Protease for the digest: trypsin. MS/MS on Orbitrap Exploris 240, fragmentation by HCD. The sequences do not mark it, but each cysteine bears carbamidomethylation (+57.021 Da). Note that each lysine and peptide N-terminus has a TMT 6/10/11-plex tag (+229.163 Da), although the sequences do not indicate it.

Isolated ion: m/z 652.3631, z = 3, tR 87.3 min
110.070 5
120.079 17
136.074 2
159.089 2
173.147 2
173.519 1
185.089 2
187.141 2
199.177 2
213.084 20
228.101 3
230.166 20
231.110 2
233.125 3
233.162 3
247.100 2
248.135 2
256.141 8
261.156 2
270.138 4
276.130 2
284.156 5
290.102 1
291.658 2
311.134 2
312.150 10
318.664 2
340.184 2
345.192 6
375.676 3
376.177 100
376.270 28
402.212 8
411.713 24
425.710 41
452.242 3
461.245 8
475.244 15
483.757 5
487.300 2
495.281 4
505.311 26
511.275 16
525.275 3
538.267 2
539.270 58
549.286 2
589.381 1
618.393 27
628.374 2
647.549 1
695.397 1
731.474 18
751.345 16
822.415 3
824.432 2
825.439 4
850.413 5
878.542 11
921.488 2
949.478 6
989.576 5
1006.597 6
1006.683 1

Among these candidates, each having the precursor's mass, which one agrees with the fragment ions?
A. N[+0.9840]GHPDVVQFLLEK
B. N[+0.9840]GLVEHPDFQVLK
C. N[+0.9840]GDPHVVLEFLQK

The answer is A, N[+0.9840]GHPDVVQFLLEK.

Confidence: 99%
Peak labels: imm H = 110.070; imm F = 120.079; int(PD-CO) = 185.089; int(PD) = 213.084; cleaved tag = 230.166; int(FL-CO) = 233.162; int(QF-CO) = 248.135; int(FL) = 261.156; b3(2+) = 270.138; int(QF) = 276.130; int(PDV) = 312.150; b4(2+) = 318.664; b1 = 345.192; b5(2+) = 376.177; y1 = 376.270; b2 = 402.212; b6(2+) = 425.710; b7(2+) = 475.244; y2-H2O = 487.300; y2 = 505.311; a3 = 511.275; b3 = 539.270; y3 = 618.393; y4 = 731.474; b5 = 751.345; a6 = 822.415; b6 = 850.413; y5 = 878.542; a7 = 921.488; b7 = 949.478; y6-NH3 = 989.576; y6 = 1006.597